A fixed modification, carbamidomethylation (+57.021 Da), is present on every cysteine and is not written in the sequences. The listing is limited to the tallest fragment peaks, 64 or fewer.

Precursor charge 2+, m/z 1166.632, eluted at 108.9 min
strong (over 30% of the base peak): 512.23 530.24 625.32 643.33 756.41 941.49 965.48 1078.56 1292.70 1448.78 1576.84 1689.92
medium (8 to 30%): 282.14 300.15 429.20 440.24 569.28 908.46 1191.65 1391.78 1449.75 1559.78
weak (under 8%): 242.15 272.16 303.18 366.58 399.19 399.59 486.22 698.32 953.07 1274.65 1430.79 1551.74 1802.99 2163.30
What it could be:
1) (+42.01)-ASVETLLQGVTILGPIEEHQR (very high)
Share of listed intensity explained: 94%
Source protein: Malate synthase (SMACR_05223, A0A8S8ZTF3)
Position in protein: 2-22
Protein's organism: Sordaria macrospora
Observed mass: 2331.249 Da
Fragment ions: 303.18: y2 +QR, 440.24: y3 +H, 569.28: y4 +E, 698.32: y5 +E, 908.46: y7 +PI, 965.48: y8 +G, 1078.56: y9 +L, 1191.65: y10 +I, 1292.70: y11 +T, 1391.78: y12 +V, 1448.78: y13 +G, 1576.84: y14 +Q, 1689.92: y15 +L, 1802.99: y16 +L, 300.15: b3 +(+42.01)-ASV, 429.20: b4 +E, 530.24: b5 +T, 643.33: b6 +L, 756.41: b7 +L, 941.49: b9 +QG, 1430.79: y13-18, 282.14: b3-18, 512.23: b5-18, 625.32: b6-18, 272.16: a3, 242.15: int(LQ)

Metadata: organism=Sordaria macrospora. Sample conditions: strain: R19027 (wild type); genotype: wild type; genome: PRJNA391581; material: mycelium; time: 7 days; medium: BMM liquid medium; method: trypsin digestion, pH 8. Proteins were digested with trypsin.